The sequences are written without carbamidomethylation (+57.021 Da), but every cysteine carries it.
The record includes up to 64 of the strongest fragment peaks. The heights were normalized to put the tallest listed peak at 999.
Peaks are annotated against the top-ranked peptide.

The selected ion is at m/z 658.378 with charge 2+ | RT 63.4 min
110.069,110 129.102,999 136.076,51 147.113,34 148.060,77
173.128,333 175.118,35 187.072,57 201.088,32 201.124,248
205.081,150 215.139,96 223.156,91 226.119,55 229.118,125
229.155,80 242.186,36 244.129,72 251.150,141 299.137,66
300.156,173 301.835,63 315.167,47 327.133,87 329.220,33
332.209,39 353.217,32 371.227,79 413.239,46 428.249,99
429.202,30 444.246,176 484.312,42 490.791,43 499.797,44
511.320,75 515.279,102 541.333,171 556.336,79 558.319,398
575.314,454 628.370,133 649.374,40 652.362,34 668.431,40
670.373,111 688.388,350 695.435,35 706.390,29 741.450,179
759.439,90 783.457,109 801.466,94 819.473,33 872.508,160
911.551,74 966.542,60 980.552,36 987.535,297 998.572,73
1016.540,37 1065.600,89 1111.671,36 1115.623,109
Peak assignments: 147.113 = y1 +K, 649.374 = y6, 706.390 = y7 +G, 819.473 = y8 +L, 966.542 = y9 +F, 1065.600 = y10 +V, 251.150 = b2 +HL, 129.102 = y1-H2O, 244.129 = y2-NH3, 332.209 = b3-H2O, 223.156 = a2, 110.069 = imm(H)
Peptide call: HLVFLGFAGINK
Match confidence: fairly confident, 90%
Modified residues: none
Elemental formula: C64H98N16O14
Intensity explained: 23%
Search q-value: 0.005
Taxon: Sordaria macrospora

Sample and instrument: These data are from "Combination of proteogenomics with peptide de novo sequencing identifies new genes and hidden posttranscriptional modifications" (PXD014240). The analysed material came from Sordaria macrospora. Enzymatic digestion was performed using trypsin.